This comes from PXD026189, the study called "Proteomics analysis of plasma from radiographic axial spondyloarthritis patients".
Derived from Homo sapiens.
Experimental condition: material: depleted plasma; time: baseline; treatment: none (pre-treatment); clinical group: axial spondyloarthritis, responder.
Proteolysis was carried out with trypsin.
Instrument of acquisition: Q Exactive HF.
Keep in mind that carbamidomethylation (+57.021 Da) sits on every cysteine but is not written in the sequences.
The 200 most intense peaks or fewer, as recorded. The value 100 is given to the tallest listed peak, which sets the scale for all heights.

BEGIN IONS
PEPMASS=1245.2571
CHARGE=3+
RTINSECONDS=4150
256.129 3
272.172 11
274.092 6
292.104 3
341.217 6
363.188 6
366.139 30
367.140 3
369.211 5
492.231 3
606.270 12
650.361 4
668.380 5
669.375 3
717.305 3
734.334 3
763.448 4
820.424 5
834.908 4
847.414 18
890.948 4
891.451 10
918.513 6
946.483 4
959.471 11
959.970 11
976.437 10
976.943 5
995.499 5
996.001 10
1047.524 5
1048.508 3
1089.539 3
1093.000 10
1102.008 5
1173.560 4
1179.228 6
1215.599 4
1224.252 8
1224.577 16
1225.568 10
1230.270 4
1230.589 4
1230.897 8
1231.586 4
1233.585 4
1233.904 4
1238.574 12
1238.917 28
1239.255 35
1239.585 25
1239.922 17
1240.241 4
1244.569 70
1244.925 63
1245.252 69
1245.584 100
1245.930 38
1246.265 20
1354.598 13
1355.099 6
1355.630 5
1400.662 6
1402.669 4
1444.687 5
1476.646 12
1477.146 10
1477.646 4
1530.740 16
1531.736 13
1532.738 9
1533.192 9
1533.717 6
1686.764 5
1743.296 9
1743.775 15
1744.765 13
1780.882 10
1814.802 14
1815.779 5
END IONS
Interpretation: TPGIWLLHCHVTDHIHAGM[+15.9949]ETTYTVLQNEDTK (0.90)
Modified residues: oxidation on M19 | Mass error: -4.5 ppm | Matched intensity: 42% | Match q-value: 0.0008 | Protein match: Ceruloplasmin (CP, P00450)
Assigned peaks: 256.129 -> b3 | 341.217 -> a4 | 363.188 -> y3 | 369.211 -> b4 | 492.231 -> y4 | 606.270 -> y5 | 650.361 -> b6-H2O | 668.380 -> b6 | 717.305 -> y6-NH3 | 734.334 -> y6 | 763.448 -> b7-H2O | 847.414 -> y7 | 890.948 -> b15++ | 918.513 -> b8 | 946.483 -> y8 | 959.471 -> b16++ | 959.970 -> b16++ isotope | 1047.524 -> y9 | 1179.228 -> y30+++ | 1215.599 -> b10 | 1245.252 -> parent+++ | 1245.584 -> parent+++ isotope | 1245.930 -> parent+++ 2nd isotope | 1246.265 -> parent+++ 3rd isotope | 1530.740 -> b13 | 1531.736 -> b13 isotope | 1532.738 -> b13 2nd isotope | 1533.717 -> y26++ | 1743.775 -> b30++ | 1780.882 -> b15